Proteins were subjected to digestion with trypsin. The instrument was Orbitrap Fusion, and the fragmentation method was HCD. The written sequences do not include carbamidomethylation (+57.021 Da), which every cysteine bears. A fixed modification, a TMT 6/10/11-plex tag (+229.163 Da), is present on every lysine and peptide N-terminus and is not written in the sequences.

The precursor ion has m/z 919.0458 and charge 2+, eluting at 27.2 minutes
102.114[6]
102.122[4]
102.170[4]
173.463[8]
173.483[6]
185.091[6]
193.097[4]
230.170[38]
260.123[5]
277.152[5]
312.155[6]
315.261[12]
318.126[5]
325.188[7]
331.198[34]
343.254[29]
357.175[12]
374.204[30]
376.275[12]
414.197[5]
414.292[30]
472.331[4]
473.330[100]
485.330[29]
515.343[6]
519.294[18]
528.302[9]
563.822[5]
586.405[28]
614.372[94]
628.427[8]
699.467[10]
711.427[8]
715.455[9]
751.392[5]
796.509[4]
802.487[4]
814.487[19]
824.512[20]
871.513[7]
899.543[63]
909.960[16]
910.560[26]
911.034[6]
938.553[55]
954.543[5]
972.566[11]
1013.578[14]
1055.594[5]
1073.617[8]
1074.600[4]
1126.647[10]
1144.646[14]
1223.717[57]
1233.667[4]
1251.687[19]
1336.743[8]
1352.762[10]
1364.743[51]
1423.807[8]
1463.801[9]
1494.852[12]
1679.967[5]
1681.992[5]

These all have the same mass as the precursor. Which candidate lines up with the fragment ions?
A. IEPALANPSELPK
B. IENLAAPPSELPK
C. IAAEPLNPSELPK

Answer C: IAAEPLNPSELPK.

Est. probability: 0.99
Fragment annotation: {"473.330": "y2", "614.372": "b4", "899.543": "y6", "1223.717": "y9", "938.553": "b7", "230.170": "tag ion", "414.292": "b2", "485.330": "b3", "343.254": "b1", "586.405": "y3", "910.560": "a7", "824.512": "b6", "1251.687": "b10", "1013.578": "y7", "315.261": "a1", "1494.852": "y12", "376.275": "y1", "1352.762": "y10", "715.455": "y4", "711.427": "b5", "1423.807": "y11", "325.188": "int PLN", "185.091": "int PS", "796.509": "a6", "1233.667": "b10-18", "802.487": "y5"}